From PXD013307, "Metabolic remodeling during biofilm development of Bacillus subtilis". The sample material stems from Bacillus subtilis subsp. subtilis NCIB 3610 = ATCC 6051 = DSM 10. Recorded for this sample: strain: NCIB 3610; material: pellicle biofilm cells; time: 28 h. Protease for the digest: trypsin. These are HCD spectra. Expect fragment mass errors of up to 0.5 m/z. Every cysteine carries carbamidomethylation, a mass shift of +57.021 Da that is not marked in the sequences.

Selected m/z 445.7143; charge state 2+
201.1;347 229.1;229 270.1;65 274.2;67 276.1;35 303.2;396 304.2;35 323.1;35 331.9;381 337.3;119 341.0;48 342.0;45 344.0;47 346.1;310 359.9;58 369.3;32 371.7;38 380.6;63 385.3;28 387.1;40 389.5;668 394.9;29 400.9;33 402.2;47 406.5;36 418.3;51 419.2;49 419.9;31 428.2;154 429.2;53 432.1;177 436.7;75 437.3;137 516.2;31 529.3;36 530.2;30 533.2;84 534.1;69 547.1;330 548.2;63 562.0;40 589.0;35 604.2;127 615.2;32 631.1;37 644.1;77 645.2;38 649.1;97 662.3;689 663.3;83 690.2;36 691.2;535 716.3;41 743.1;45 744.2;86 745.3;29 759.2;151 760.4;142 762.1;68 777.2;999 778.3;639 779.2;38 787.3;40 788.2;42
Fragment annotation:
- 276.1: y(2) +EK
- 432.1: y(3) +R
- 547.1: y(4) +D
- 662.3: y(5) +D
- 331.9: y(5) 2+
- 777.2: y(6) +D
- 389.5: y(6) 2+
- 229.1: b(2) +LD
- 344.0: b(3) +D
- 615.2: b(5) +DR
- 744.2: b(6) +E
- 759.2: y(6)-H2O
- 201.1: a(2)
- 716.3: a(6)
- 548.2: y(4) iso1
- 663.3: y(5) iso1
- 745.3: b(6) iso1
- 778.3: y(6) iso1
Proposed sequence: LDDDREK
Conf.: 99%
Formula: C35H59N11O16
Matched intensity: 57%
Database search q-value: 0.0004
Protein's organism: Bacillus subtilis